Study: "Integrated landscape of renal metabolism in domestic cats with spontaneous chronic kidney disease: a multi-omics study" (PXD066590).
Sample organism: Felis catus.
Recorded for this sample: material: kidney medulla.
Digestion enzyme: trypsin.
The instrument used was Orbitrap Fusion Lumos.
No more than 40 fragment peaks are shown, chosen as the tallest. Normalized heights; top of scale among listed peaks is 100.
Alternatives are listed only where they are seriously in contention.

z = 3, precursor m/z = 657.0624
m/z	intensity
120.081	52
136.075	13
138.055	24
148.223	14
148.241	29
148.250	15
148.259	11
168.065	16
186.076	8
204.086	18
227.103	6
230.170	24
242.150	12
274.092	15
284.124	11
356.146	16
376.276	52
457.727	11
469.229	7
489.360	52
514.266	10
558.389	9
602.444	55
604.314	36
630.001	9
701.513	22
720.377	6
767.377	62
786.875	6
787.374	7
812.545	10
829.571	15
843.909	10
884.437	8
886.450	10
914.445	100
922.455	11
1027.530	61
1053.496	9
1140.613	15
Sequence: (tmt)-TASDYFLLQVLLK(tmt), probability 99%
Modifications: a TMT 6/10/11-plex tag on the N-terminus and a TMT 6/10/11-plex tag on K13; Calculated monoisotopic mass: 1968.1701 Da; Protein's organism: Felis catus; Measured neutral mass: 1968.165 Da; Order not fixed by the main ion series: T1-D4
Identified fragments: 914.445 -> b6; 767.377 -> b5; 1027.530 -> b7; 602.444 -> y3; 120.081 -> Imm-F; 376.276 -> y1; 489.360 -> y2; 604.314 -> b4; 230.170 -> whole tag; 701.513 -> y4; 829.571 -> y5; 1140.613 -> b8; 136.075 -> Imm-Y; 242.150 -> internal LQ; 886.450 -> a6; 812.545 -> y5-NH3